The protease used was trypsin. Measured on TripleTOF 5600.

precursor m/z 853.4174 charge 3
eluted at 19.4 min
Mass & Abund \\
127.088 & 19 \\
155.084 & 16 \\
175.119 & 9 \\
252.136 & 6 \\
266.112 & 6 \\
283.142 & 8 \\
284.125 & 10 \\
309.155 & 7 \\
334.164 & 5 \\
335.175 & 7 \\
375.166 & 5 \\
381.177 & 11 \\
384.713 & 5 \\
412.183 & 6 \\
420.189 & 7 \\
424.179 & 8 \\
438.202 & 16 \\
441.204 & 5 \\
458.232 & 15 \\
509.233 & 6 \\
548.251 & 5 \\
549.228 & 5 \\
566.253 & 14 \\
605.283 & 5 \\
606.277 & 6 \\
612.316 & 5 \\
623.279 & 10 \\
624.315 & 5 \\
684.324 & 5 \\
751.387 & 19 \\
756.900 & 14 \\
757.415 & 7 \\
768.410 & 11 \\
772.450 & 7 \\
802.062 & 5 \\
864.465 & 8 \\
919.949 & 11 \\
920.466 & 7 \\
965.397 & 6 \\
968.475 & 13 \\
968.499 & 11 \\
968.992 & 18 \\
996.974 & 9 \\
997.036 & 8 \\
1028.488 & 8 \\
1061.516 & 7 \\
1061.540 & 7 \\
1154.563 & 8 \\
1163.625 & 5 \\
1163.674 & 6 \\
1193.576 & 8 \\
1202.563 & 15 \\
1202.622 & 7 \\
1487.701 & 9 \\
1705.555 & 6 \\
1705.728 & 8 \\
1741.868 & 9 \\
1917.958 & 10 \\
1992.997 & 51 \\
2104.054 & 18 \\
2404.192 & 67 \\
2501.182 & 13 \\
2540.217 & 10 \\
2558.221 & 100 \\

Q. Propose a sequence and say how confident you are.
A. GPPGEQGPPGGDSIC[+57.0215]TGILPGRPGER (prob. 0.99)

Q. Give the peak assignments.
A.
a2	127.088
b2	155.084
y1	175.119
b3	252.136
internal PGE-H2O	266.112
internal QGP	283.142
internal PGE	284.125
b4	309.155
internal PPGE	381.177
y7++	384.713
internal PGEQ	412.183
b5-H2O	420.189
b5	438.202
y4-NH3	441.204
y4	458.232
internal PPGEQ	509.233
b6-H2O	548.251
b6-NH3	549.228
b6	566.253
b7	623.279
y7-NH3	751.387
y14++	756.900
y7	768.410
y24+++	802.062
y8-NH3	864.465
y18++	919.949
y19++	968.499
y19++ isotope	968.992
y24-H2O++	1193.576
y24++	1202.563
y17	1741.868
y19-H2O	1917.958
y20	1992.997
y21-NH3	2104.054
y24	2404.192
y25	2501.182